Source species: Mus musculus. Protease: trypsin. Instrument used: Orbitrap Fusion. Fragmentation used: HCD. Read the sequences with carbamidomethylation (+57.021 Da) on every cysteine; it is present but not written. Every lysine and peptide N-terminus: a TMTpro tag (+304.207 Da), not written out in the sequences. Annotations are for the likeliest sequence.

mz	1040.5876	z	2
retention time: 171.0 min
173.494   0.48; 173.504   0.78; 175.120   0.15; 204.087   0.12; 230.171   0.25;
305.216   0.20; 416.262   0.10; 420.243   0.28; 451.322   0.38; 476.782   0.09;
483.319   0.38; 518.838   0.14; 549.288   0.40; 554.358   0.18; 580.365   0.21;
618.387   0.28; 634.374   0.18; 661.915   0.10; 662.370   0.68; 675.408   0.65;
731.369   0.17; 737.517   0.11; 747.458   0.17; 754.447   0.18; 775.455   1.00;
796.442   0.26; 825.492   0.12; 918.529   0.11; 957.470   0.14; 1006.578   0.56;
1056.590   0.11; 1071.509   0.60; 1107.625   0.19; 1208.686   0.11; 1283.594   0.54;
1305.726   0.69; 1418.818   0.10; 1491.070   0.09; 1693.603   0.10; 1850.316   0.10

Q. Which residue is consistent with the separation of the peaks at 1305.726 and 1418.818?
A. A gap of 113.092 fits leucine or isoleucine (L/I), residue mass 113.084.

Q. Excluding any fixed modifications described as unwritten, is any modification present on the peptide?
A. Yes: deamidation on Q12.

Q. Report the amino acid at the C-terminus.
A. That is lysine (K).

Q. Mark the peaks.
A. [(775.46, "b4+"), (1305.73, "y9+"), (662.37, "b3+"), (1006.58, "y6+"), (549.29, "b2+"), (451.32, "y1+"), (420.24, "b1+"), (796.44, "y4+"), (580.37, "y2+"), (305.22, "cleaved tag"), (1107.63, "y7+"), (634.37, "a3+"), (747.46, "a4+"), (1056.59, "b7-H2O+"), (1418.82, "y10+")]

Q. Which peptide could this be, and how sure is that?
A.
#1 DEILPTTPISEQ[Deamidated]K	high, 99%

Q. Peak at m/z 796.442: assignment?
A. The peak at m/z 796.442 belongs to y4+, i.e. the last 4 residues (SEQK), charge 1+.